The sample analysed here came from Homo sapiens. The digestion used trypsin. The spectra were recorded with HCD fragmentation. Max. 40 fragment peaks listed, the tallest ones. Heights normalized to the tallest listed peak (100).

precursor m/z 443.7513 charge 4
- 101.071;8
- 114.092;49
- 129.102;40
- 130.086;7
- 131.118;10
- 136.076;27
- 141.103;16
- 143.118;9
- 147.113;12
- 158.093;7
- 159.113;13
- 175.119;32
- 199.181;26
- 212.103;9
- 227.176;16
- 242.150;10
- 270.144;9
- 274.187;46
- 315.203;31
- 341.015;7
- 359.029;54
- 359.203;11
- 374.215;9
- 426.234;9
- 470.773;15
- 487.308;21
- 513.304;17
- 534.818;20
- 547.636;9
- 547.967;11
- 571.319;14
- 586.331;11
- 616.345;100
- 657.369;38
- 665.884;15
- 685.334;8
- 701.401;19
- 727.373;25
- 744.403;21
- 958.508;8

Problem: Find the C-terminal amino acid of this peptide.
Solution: R, arginine.

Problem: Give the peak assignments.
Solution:
y1	175.119
y2	274.187
y5	571.319
y8 2+	470.773
y9 2+	534.818
y10 2+	616.345
y11 2+	665.884
y12 2+	701.401
b2	242.150
y1-NH3	158.093
y11-NH3 2+	657.369
imm(Q)	101.071
imm(Y)	136.076

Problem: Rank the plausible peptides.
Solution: IQEAVYKNVRPAEVR (99%)